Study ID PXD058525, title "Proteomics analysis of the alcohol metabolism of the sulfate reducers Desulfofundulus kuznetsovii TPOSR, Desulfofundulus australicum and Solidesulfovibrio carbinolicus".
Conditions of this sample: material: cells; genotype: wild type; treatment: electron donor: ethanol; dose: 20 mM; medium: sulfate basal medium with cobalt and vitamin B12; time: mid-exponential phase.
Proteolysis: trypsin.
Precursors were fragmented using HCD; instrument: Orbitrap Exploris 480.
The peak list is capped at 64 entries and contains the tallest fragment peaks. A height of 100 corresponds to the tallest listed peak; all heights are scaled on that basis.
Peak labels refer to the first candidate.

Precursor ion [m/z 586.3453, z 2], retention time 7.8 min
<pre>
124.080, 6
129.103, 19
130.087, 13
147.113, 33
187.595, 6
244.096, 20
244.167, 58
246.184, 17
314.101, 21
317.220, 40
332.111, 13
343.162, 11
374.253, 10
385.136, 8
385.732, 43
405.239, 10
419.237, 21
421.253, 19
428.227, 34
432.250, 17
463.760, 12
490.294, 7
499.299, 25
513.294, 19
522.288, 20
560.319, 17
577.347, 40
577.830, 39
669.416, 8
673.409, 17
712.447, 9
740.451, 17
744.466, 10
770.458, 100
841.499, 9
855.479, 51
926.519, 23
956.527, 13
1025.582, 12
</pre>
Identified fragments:
  147.113 y1 +K
  246.184 y2 +V
  317.220 y3 +A
  432.250 y4 +N(deam)
  744.466 y7 +KLA
  428.227 b4
  669.416 b6 +KL
  740.451 b7 +A
  855.479 b8 +N(deam)
  926.519 b9 +A
  463.760 b9^2+
  1025.582 b10 +V
  513.294 b10^2+
  129.103 y1-18
  130.087 y1-17
  841.499 y8-18
  421.253 y8-18^2+
  499.299 y10-18^2+
  419.237 b8-18^2+
  577.347 parent-18^2+
  577.830 parent-17^2+
Peptide call: RGVDKLAN(deam)AVK
Reliability: near certain, 99%
Other candidates: none in contention
Calculated mass: 1170.6721 Da
Backbone bonds with an ion: 6 of 10
Observed mass: 1170.676 Da